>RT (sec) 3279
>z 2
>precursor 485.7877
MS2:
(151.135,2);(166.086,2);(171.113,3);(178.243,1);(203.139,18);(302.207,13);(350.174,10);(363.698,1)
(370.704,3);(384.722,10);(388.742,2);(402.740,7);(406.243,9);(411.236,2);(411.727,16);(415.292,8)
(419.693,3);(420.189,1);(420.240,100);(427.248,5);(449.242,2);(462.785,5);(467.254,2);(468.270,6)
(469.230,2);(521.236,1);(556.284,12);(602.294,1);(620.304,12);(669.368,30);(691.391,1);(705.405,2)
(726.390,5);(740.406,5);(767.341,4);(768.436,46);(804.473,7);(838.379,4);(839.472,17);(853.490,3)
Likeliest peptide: VRNEGIVAL [low, 55%]; else DRNAVIVAL [very low, 35%]
More than one sequence is compatible with the scan.
What each peak is for the leading candidate:
- b8++, 420.240
- b7, 768.436
- b6, 669.368
- y2, 203.139
- b8, 839.472
- b8-NH3++, 411.727
- y3, 302.207
- b5, 556.284
- b7++, 384.722
- y4, 415.292
- y8-H2O++, 427.248
- y8-H2O, 853.490
- int GI, 171.113
- b8-H2O++, 411.236
Looks chimeric with: FQSSAVM[Oxidation]AL (2+, m/z 485.24): y3 350.174, y4 449.242, b5 521.236, b6 620.304, b7 767.341, b8 838.379

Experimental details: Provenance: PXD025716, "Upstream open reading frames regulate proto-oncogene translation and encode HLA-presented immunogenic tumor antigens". The biological source of the sample is Homo sapiens. Experimental condition: material: CD34-enriched hematopoietic progenitor cells from mobilized blood; clinical group: benign (no hematological malignancy); extract: HLA class I peptides (W6/32 immunoaffinity); method: nano-LC-MS/MS, Orbitrap Fusion Lumos, CID, positive. Prep note: protease digestion skipped. The experiment used CID for fragmentation.